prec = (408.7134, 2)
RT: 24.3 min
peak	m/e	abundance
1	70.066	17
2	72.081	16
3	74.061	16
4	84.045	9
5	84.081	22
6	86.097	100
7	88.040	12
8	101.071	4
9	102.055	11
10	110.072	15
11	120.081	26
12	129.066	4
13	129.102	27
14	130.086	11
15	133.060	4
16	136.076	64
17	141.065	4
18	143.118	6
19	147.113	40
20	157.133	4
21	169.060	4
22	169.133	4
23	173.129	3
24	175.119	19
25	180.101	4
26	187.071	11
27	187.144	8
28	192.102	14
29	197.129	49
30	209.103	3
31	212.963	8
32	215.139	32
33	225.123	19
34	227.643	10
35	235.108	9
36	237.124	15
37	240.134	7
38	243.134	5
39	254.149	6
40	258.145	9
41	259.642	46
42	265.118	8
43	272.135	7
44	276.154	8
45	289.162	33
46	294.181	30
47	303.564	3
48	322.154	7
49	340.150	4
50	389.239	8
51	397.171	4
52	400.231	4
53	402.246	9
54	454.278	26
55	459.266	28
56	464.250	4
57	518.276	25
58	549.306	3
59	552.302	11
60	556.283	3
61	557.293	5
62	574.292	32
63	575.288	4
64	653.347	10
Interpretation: ELDGINR, 99%
Calculated mass: 815.4137 Da
Intensity explained: 34%
Backbone bonds with an ion: 5 of 6
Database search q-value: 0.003
Source protein: Amino acid transporter heavy chain SLC3A1 (SLC3A1, Q3SZF7)
Position in protein: 585-591
Measured neutral mass: 815.412 Da
Order not fixed by the main ion series: E1-L2
Peaks accounted for:
mz,ion
175.119,y(1)
289.162,y(2)
402.246,y(3)
459.266,y(4)
574.292,y(5)
243.134,b(2)
272.135,y(2)-NH3
556.283,y(5)-H2O
225.123,b(2)-H2O
340.150,b(3)-H2O
397.171,b(4)-H2O
102.055,a(1)
215.139,a(2)
84.045,immonium E-H2O
86.097,immonium L/I
88.040,immonium D

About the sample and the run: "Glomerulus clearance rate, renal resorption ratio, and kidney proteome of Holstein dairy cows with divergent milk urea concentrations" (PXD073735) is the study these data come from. The sample originates from Bos taurus. Experimental condition: strain: German Holstein; material: kidney cortex and medulla; medium: total mixed ration, 15% crude protein. enzyme=trypsin. MS used: Q Exactive HF.